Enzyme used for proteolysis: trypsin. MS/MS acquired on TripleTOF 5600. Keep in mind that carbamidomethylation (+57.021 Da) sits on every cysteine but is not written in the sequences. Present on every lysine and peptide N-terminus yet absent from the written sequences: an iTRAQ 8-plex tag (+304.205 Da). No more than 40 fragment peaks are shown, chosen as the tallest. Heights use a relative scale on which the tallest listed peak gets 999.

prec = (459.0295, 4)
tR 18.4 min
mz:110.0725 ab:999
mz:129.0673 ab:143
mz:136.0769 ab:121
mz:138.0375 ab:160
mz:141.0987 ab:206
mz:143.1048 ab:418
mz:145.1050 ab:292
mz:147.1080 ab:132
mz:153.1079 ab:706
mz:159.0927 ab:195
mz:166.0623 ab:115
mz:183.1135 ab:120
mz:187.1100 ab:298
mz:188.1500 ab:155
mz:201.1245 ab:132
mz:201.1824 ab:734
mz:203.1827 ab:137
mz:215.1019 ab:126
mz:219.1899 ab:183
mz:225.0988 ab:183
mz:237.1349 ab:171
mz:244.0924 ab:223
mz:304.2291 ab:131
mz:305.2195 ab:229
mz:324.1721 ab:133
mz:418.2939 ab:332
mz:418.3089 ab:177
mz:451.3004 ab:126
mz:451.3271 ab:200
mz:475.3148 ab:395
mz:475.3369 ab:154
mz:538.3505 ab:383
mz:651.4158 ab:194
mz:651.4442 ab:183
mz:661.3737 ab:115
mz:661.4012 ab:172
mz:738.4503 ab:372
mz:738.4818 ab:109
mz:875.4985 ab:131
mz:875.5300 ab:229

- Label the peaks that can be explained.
  y1 +K at 451.3271, y2 +S at 538.3505, y3 +I at 651.4442, y5 +HS at 875.5300, b1 +L at 418.2939, b2 +G at 475.3148, b4 +AD at 661.3737, internal-GAD at 244.0924, H immonium at 110.0725

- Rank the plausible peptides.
  LGADVVVHSISK, probability 0.99

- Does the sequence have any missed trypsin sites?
  No, none.

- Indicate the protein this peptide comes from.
  Methionine gamma-lyase (Ahy_B09g097316, A0A444XPF7), residues 230 to 241.

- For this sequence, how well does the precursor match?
  The error is -5.0 ppm relative to the theoretical m/z of 459.0318.

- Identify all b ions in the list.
  b1, b2 and b4.